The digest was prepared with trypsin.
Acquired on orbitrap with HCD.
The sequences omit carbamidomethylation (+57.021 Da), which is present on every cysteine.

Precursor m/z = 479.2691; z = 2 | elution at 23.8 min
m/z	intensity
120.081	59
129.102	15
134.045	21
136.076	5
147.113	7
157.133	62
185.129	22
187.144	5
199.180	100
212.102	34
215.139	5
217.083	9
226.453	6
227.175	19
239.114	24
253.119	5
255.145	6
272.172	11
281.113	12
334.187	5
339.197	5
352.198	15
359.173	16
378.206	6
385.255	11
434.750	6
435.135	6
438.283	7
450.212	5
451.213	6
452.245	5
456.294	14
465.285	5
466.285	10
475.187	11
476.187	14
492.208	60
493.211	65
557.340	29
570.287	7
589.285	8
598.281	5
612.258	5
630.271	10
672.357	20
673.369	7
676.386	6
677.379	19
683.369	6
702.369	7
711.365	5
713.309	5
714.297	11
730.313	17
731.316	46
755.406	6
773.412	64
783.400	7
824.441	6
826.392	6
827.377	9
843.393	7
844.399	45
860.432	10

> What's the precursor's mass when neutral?
Taking the proton mass 1.00728 off the m/z and then multiplying by 2 gives 956.524 Da.

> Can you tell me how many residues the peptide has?
Number of residues: 9.

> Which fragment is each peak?
| m/z | ion |
|---|---|
| 272.172 | y2 +PR |
| 385.255 | y3 +L |
| 456.294 | y4 +A |
| 557.340 | y5 +T |
| 672.357 | y6 +D |
| 773.412 | y7 +T |
| 185.129 | b2 +AL |
| 255.145 | y2-NH3 |
| 438.283 | y4-H2O |
| 755.406 | y7-H2O |
| 378.206 | y7-H2O^2 |
| 434.750 | y8-H2O^2 |
| 157.133 | a2 |

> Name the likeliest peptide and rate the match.
#1 ALTDTALPR [probable]